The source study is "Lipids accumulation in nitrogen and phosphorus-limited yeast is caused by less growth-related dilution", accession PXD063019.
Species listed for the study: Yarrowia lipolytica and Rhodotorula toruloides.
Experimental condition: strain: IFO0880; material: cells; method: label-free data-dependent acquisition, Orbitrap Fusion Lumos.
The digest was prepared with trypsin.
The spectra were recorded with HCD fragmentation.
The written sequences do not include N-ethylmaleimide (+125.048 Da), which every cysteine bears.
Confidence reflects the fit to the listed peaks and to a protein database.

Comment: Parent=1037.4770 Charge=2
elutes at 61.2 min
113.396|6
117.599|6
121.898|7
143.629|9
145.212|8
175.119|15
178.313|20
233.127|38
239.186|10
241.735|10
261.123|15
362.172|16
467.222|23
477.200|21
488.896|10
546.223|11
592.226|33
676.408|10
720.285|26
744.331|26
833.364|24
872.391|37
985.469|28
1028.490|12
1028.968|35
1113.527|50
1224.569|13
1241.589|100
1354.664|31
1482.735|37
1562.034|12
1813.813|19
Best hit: PYTDDQIQQLQNYYER (secure)
Elemental formula: C91H132N24O32
Precursor error: -2.2 ppm
Share of listed intensity explained: 83%
Bonds covered: 12 of 15
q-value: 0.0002
Neutral mass: 2072.939 Da
Order not shown by the fragments: P1-Y2, N12-Y13, Y14-E15
Peak identities: y1 175.12, a2 233.13, b2 261.12, b3 362.17, y3 467.22, b4 477.20, b5 592.23, b6 720.29, y5 744.33, b7 833.36, y6 872.39, y7 985.47, precursor-H2O^2+ 1028.49, precursor-NH3^2+ 1028.97, y8 1113.53, y9-NH3 1224.57, y9 1241.59, y10 1354.66, y11 1482.74, y14 1813.81